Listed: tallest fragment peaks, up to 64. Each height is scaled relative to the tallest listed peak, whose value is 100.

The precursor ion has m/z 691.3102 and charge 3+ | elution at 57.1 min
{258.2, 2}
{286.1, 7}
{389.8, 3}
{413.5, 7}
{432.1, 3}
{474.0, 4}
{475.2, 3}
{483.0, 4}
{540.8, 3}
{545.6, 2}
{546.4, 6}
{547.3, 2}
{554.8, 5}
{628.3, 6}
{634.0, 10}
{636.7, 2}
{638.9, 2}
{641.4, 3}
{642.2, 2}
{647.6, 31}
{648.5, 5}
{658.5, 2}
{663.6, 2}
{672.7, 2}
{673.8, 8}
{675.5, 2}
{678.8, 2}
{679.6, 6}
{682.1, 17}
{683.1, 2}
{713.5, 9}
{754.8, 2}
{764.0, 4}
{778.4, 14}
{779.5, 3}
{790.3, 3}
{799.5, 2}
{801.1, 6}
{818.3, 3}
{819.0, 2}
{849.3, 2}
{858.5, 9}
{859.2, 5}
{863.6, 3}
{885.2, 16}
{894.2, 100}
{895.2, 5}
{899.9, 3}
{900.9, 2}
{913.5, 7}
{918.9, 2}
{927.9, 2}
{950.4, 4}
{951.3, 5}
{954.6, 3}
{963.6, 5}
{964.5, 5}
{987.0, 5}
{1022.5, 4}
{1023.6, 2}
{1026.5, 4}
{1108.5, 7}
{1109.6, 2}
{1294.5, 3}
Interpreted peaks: 475.2 = y4, 546.4 = y5, 778.4 = y7, 389.8 = y7++, 483.0 = y8++, 801.1 = y13++, 858.5 = y14++, 894.2 = y15++, 987.0 = y16++, 286.1 = b2, 1108.5 = b9, 554.8 = b9++, 1294.5 = b10, 647.6 = b10++, 713.5 = b11++, 764.0 = b12++, 799.5 = b13++, 863.6 = b14++, 927.9 = b15++, 963.6 = b16++, 885.2 = y15-H2O++, 547.3 = y5 13C, 779.5 = y7 13C
Peptide call: VWADSDRDYWMTAQEAK, confident, 99%
Modifications: none
Monoisotopic mass: 2070.9105 Da
Error: -0.9 ppm
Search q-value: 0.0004
Protein match: ATP-dependent Clp protease proteolytic subunit (clpP, Q8A129)
Protein positions: 192-208
Residues the ladder does not order: S5-Y9

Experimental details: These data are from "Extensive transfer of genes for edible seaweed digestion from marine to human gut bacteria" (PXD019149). The analysed material came from Bacteroides thetaiotaomicron. Bacteroides thetaiotaomicron strain 3731 was grown on seaweed-derived carrageenan or galactose as the sole carbon source, in triplicate. Soluble, secreted and membrane proteomes were enriched and analysed by LC-MS/MS to find proteins used in seaweed polysaccharide degradation. Experimental condition: strain: 3731. Protease for the digest: trypsin. Peptides were fragmented with CID and the spectra were recorded on LTQ Orbitrap Classic. Fragment m/z values are accurate only to about 0.5.